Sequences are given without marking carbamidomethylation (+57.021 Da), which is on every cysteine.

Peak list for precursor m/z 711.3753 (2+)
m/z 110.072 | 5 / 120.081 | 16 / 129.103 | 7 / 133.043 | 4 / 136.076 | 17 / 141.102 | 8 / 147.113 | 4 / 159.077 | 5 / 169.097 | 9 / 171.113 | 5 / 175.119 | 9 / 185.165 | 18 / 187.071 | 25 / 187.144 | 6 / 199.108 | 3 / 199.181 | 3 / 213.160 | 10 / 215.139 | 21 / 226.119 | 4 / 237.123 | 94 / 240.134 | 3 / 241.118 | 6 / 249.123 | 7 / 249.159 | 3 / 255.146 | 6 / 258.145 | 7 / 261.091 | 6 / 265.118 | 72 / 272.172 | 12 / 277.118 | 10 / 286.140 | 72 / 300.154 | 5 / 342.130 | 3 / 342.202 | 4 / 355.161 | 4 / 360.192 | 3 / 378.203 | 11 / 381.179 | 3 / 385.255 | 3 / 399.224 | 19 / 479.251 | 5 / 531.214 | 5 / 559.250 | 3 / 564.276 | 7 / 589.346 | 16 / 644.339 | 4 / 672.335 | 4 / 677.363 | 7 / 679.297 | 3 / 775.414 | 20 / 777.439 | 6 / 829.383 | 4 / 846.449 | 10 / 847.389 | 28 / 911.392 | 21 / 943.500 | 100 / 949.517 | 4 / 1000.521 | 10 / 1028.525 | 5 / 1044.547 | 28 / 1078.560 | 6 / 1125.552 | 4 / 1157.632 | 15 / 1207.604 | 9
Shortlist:
1) TYITPAGEGFLPR [very strong, 99%]
Formula: C66H100N16O19
Theoretical neutral mass: 1420.7351 Da
Precursor mass error: +0.7 ppm
Bonds covered: 9 of 12
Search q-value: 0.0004
Order not shown by the fragments: T1-Y2, G7-E8, G9-F10
Peak assignments: 120.081 [imm(F)]; 136.076 [imm(Y)]; 141.102 [PA-CO internal]; 159.077 [GE-CO internal]; 169.097 [PA internal]; 171.113 [TP-CO internal]; 175.119 [y1]; 187.071 [GE internal]; 187.144 [IT-CO internal]; 199.108 [TP internal]; 215.139 [IT internal]; 226.119 [PAG internal]; 237.123 [a2]; 255.146 [y2-NH3]; 265.118 [b2]; 272.172 [y2]; 355.161 [PAGE internal]; 360.192 [b3-H2O]; 378.203 [b3]; 385.255 [y3]; 479.251 [b4]; 559.250 [PAGEGF internal]; 589.346 [y5]; 775.414 [y7]; 846.449 [y8]; 943.500 [y9]; 1044.547 [y10]; 1157.632 [y11]

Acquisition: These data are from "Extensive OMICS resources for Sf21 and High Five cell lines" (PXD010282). The study covers Spodoptera frugiperda and Trichoplusia ni. Conditions of this sample: strain: Sf21; material: cells; extract: tryptic peptides, high pH reversed-phase prefractionated; method: MaxQuant Andromeda peak list, HCD FTMS. Digested with trypsin. Note that fragments of known charge are reported as if singly charged.